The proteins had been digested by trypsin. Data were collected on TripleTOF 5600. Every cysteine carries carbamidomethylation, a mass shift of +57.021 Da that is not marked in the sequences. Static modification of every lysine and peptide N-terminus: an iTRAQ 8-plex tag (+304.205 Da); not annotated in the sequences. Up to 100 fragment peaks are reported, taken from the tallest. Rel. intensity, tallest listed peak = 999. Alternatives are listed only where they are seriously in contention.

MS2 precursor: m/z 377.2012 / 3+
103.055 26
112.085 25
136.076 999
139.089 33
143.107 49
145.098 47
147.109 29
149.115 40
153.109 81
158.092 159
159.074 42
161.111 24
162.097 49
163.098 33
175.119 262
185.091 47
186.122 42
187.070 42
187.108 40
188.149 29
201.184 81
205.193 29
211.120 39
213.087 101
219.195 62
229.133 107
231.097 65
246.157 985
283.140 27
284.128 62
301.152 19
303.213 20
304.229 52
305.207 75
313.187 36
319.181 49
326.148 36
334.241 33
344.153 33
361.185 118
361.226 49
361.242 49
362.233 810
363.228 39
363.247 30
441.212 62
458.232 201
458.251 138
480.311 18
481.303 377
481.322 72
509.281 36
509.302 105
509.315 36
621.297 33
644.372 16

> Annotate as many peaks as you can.
y1 +R 175.119, y2 +A 246.157, y3 +D 361.185, y4 +P 458.232, y5 +Y 621.297, b1 +G 362.233, b2 +F 509.302, y1-17 158.092, y2-17 229.133, y3-17 344.153, y4-17 441.212, a1 334.241, a2 481.303, a3 644.372, int(PD-28) 185.091, int(DA) 187.070, int(PD) 213.087, Imm-Y 136.076

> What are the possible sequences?
GFYPDAR, probability 0.99

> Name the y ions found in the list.
y1, y2, y3, y4 and y5.